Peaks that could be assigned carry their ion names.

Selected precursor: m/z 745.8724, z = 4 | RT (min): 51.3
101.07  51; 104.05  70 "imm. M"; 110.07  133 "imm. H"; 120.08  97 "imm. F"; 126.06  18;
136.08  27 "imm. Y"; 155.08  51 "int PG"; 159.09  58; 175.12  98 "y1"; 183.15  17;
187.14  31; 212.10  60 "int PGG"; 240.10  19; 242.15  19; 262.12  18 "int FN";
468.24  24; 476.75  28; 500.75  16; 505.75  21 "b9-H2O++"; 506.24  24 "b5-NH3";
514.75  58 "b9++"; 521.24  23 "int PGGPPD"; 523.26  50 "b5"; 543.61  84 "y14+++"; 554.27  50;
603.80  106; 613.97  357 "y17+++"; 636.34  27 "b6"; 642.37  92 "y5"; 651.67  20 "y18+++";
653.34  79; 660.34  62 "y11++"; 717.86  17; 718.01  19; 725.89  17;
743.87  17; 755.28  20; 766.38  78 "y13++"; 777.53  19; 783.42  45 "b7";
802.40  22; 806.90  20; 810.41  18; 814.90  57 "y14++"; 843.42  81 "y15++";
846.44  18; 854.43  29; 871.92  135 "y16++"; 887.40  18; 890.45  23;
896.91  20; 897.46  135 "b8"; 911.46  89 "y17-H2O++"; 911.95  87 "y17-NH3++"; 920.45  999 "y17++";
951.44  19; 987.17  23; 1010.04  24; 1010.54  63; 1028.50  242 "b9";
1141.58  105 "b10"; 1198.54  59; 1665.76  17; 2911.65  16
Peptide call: GTNHLLFNMLPGGPPDYNTALDVPRDR
Conf.: almost certain
PTMs: none; Formula: C131H202N38O40S; Theoretical neutral mass: 2979.4661 Da; Share of listed intensity explained: 77%; Backbone bonds with an ion: 13 of 26; Order not fixed by the main ion series: G1-L5, P15-D16, Y17-D22, V23-D26

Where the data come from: The origin of the sample is Homo sapiens. The sample: strain: U2OS; material: cells; method: Q Exactive HF; fraction: F6. The proteins had been digested by trypsin. MS2 fragmentation method: HCD.